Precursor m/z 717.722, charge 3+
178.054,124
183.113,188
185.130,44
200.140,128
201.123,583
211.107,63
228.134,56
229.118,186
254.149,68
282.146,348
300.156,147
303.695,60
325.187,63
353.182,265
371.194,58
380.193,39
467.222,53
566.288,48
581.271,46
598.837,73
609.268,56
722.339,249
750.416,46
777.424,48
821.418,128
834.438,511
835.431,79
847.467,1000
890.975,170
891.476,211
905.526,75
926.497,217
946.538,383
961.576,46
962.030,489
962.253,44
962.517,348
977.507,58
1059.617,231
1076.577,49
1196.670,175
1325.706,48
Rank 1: EVAALGGDIEHLVPAIVYER (confidence 0.99)
Calculated mass: 2150.1372 Da; Cleavages seen: 13 of 19; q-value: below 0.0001; Protein match: Phosphopantetheine adenylyltransferase (coaD, A0A9R0NTI5); Location: 132-151; Neutral mass: 2150.144 Da
Assigned peaks:
  185.130 internal AL
  201.123 a2
  211.107 b2-H2O
  228.134 internal LGG
  229.118 b2
  282.146 b3-H2O
  300.156 b3
  353.182 b4-H2O
  371.194 b4
  380.193 internal IEH
  467.222 y3
  566.288 y4
  598.837 y10++
  750.416 y6
  777.424 y13++
  834.438 y15++
  847.467 y7
  890.975 y16++
  891.476 y16++ 13C
  926.497 y17++
  946.538 y8
  962.030 y18++
  1059.617 y9
  1196.670 y10
  1325.706 y11

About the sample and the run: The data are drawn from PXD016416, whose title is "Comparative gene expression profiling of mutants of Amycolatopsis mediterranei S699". The analysed material came from Amycolatopsis mediterranei S699. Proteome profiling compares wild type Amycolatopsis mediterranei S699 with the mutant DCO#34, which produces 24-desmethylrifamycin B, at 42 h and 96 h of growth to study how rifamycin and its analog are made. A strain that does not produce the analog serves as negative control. Experimental condition: material: cells. Enzyme used for proteolysis: trypsin. Data were collected on Q Exactive.